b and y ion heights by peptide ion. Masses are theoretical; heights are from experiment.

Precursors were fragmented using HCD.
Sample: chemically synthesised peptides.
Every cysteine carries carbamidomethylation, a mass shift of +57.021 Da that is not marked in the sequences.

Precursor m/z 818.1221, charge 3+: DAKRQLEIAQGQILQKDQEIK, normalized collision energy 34
147.113	78	y1
187.071	13	b2
260.197	72	y2
356.709	5	b6++
389.239	10	y3
421.230	38	b7++
444.743	4	y7++
471.267	14	b4
477.772	37	b8++
501.285	15	y8++
513.291	32	b9++
517.298	38	y4
557.827	14	y9++
577.320	44	b10++
599.326	14	b5
605.831	35	b11++
632.325	54	y5
650.367	15	y11++
669.860	62	b12++
712.410	39	b6
714.396	10	y12++
726.402	41	b13++
749.915	6	y13++
760.420	71	y6
782.944	9	b14++
841.453	100	b7
846.973	8	b15++
888.479	53	y7
911.021	5	b16++
954.537	56	b8
968.534	25	b17++
1001.563	100	y8
1025.574	67	b9
1032.563	9	b18++
1097.085	20	b19++
1114.647	30	y9
1153.632	33	b10
1210.654	18	b11
1242.705	5	y10
1299.727	20	y11
1338.712	16	b12

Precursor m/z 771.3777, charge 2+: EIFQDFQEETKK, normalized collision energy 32
147.113	18	y1
243.134	74	b2
275.208	17	y2
376.255	28	y3
390.202	9	b3
455.237	3	y7++
505.298	21	y4
512.751	4	y8++
518.261	2	b4
576.780	16	y9++
633.288	24	b5
634.341	26	y5
650.314	73	y10++
706.856	7	y11++
762.399	46	y6
780.356	2	b6
908.415	1	b7
909.468	52	y7
1024.495	100	y8
1037.457	1	b8
1152.553	42	y9
1299.622	53	y10

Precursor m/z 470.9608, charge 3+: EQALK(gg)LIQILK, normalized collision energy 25
147.113	24	y1
258.108	18	b2
260.197	32	y2
307.715	19	y5++
329.146	15	b3
342.687	8	b5++
364.257	8	y6++
373.281	21	y3
485.326	72	y7++
501.340	97	y4
541.868	14	y8++
577.387	30	y9++
614.424	100	y5
727.508	60	y6
797.452	13	b6

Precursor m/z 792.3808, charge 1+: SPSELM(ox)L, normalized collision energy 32
185.092	38	b2
272.124	10	b3
279.137	66	y2
392.221	45	y3
401.167	100	b4
514.251	77	b5
661.286	28	b6
705.349	15	y6

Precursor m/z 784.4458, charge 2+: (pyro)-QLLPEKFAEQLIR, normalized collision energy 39
175.119	22	y1
225.123	3	b2
288.203	7	y2
338.207	5	b3
401.287	6	y3
435.260	2	b4
502.798	17	y8++
529.346	23	y4
567.319	3	y9++
615.846	30	y10++
658.388	19	y5
672.388	2	y11++
729.425	59	y6
839.466	3	b7
876.494	100	y7
1004.589	47	y8
1133.631	26	y9
1230.684	62	y10

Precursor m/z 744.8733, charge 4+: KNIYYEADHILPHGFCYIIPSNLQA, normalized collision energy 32
218.114	51	y2
243.145	3	b2
331.198	6	y3
356.229	7	b3
519.293	8	b4
551.279	11	b14+++
567.764	16	b9++
600.302	16	b15+++
624.306	11	b10++
629.325	20	y6
653.645	82	b16+++
680.848	8	b11++
682.356	9	b5
708.000	100	b17+++
745.695	46	b18+++
783.389	10	b19+++
797.904	16	b13++
811.398	7	b6
826.415	8	b14++
899.949	10	b15++
920.460	3	b23+++
979.965	17	b16++
997.463	17	b8
1061.496	63	b17++
1118.038	76	b18++
1174.580	51	b19++
1247.605	7	b10
1360.690	14	b11

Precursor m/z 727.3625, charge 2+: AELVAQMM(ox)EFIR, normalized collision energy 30
175.119	9	y1
201.087	56	b2
288.203	5	y2
314.171	70	b3
413.239	17	b4
435.271	4	y3
484.277	4	b5
485.728	3	y7++
521.246	6	y8++
564.314	6	y4
711.349	13	y5
743.376	3	b7
842.390	33	y6
970.448	37	y7
1041.486	100	y8
1140.554	24	y9
1253.638	8	y10